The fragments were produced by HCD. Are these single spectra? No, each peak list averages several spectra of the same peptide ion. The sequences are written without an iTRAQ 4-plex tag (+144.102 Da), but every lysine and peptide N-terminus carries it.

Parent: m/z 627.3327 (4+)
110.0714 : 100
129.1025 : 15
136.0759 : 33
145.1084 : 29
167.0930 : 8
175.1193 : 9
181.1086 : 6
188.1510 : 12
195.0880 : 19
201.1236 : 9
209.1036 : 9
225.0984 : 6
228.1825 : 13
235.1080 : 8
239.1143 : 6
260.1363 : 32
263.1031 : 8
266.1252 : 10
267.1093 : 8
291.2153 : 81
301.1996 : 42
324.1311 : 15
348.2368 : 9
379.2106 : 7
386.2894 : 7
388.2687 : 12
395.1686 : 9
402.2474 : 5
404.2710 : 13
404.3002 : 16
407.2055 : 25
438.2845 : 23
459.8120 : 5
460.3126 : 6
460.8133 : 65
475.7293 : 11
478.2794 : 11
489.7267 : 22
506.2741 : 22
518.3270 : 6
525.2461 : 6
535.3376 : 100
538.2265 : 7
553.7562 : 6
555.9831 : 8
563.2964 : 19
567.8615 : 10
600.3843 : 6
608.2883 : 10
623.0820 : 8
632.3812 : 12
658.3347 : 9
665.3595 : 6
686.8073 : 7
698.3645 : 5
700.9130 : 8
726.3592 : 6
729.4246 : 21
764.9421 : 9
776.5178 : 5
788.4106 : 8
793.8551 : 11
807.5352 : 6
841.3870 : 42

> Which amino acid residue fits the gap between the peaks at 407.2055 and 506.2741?
The spacing of 99.0686 matches valine (V), whose residue mass is 99.0684.

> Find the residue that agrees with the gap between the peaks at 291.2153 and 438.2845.
The spacing comes out at 147.0692. That corresponds to phenylalanine (F), residue mass 147.0684.

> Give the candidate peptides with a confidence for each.
DFVGYDHAGHEVDLKPFK
Certainty: near certain

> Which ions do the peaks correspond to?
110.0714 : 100 [immonium H]
129.1025 : 15 [?]
136.0759 : 33 [immonium Y]
145.1084 : 29 [tag ion]
167.0930 : 8 [int GH-CO]
175.1193 : 9 [?]
181.1086 : 6 [int HA-CO]
188.1510 : 12 [?]
195.0880 : 19 [int GH]
201.1236 : 9 [?]
209.1036 : 9 [int HA]
225.0984 : 6 [?]
228.1825 : 13 [?]
235.1080 : 8 [?]
239.1143 : 6 [int HE-CO]
260.1363 : 32 [b(1)]
263.1031 : 8 [?]
266.1252 : 10 [int HAG]
267.1093 : 8 [int HE]
291.2153 : 81 [y(1)]
301.1996 : 42 [?]
324.1311 : 15 [int DHA]
348.2368 : 9 [?]
379.2106 : 7 [a(2)]
386.2894 : 7 [int LK]
388.2687 : 12 [?]
395.1686 : 9 [int AGHE]
402.2474 : 5 [?]
404.2710 : 13 [y(4)++]
404.3002 : 16 [?]
407.2055 : 25 [b(2)]
438.2845 : 23 [y(2)]
459.8120 : 5 [?]
460.3126 : 6 [?]
460.8133 : 65 [y(5)++]
475.7293 : 11 [?]
478.2794 : 11 [a(3)]
489.7267 : 22 [b(7)++]
506.2741 : 22 [b(3)]
518.3270 : 6 [y(6)++]
525.2461 : 6 [b(8)++]
535.3376 : 100 [y(3)]
538.2265 : 7 [?]
553.7562 : 6 [b(9)++]
555.9831 : 8 [y(12)+++]
563.2964 : 19 [b(4)]
567.8615 : 10 [y(7)++]
600.3843 : 6 [int VDLK]
608.2883 : 10 [?]
623.0820 : 8 [prec-NH3++++]
632.3812 : 12 [y(8)++]
658.3347 : 9 [?]
665.3595 : 6 [?]
686.8073 : 7 [b(11)++]
698.3645 : 5 [a(5)]
700.9130 : 8 [y(9)++]
726.3592 : 6 [b(5)]
729.4246 : 21 [y(10)++]
764.9421 : 9 [y(11)++]
776.5178 : 5 [?]
788.4106 : 8 [?]
793.8551 : 11 [b(13)++]
807.5352 : 6 [y(4)]
841.3870 : 42 [b(6)]

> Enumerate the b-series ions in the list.
b1, b2, b3, b4, b5, b6, b7, b8, b9, b11 and b13.

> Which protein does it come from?
Adenosine deaminase (ADA, Q8IJA9), residues 197 to 214.

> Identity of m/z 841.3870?
At m/z 841.3870: b(6), corresponding to the first 6 residues (DFVGYD), charge 1+.

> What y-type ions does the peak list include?
y1, y2, y3, y4, y5, y6, y7, y8, y9, y10, y11 and y12.